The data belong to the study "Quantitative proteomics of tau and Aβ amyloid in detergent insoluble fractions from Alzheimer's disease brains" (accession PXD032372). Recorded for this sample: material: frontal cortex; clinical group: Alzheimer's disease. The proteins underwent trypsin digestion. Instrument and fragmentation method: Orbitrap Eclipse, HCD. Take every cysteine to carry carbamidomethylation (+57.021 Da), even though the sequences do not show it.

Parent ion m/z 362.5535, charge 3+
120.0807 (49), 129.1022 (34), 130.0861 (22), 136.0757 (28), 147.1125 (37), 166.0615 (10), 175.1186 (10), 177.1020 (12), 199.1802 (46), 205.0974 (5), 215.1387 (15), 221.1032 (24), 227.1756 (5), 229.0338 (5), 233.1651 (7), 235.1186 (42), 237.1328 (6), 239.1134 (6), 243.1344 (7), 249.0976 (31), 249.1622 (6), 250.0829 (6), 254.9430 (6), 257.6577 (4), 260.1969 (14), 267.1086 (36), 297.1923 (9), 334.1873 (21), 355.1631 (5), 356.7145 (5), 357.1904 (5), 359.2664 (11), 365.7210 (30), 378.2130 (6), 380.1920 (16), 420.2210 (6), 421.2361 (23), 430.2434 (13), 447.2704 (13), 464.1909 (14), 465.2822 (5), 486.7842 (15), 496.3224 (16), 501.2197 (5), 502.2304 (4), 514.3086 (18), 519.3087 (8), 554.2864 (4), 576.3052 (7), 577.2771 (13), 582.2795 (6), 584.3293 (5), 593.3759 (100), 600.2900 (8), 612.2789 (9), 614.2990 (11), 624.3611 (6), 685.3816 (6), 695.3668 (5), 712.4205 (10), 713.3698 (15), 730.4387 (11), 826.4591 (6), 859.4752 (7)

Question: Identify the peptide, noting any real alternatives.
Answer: LIEHPHVLK 0.99

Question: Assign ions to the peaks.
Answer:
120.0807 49 ?
129.1022 34 y1-H2O
130.0861 22 y1-NH3
136.0757 28 ?
147.1125 37 y1
166.0615 10 ?
175.1186 10 ?
177.1020 12 ?
199.1802 46 a2
205.0974 5 ?
215.1387 15 ?
221.1032 24 ?
227.1756 5 b2
229.0338 5 ?
233.1651 7 ?
235.1186 42 ?
237.1328 6 ?
239.1134 6 ?
243.1344 7 ?
249.0976 31 ?
249.1622 6 ?
250.0829 6 ?
254.9430 6 ?
257.6577 4 ?
260.1969 14 y2
267.1086 36 ?
297.1923 9 y5++
334.1873 21 PHV internal
355.1631 5 ?
356.7145 5 ?
357.1904 5 ?
359.2664 11 y3
365.7210 30 y6++
378.2130 6 ?
380.1920 16 IEH internal
420.2210 6 ?
421.2361 23 y7-H2O++
430.2434 13 y7++
447.2704 13 PHVL internal
464.1909 14 ?
465.2822 5 ?
486.7842 15 y8++
496.3224 16 y4
501.2197 5 EHPH internal
502.2304 4 ?
514.3086 18 ?
519.3087 8 ?
554.2864 4 ?
576.3052 7 ?
577.2771 13 ?
582.2795 6 ?
584.3293 5 ?
593.3759 100 y5
600.2900 8 ?
612.2789 9 ?
614.2990 11 ?
624.3611 6 ?
685.3816 6 ?
695.3668 5 ?
712.4205 10 ?
713.3698 15 ?
730.4387 11 y6
826.4591 6 b7
859.4752 7 y7

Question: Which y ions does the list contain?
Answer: y1, y2, y3, y4, y5, y6, y7 and y8.

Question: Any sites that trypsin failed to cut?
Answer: No missed sites.

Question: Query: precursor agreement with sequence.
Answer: The m/z calculates to 362.5537, so the error is -0.6 ppm.

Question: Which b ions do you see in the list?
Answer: b2 and b7.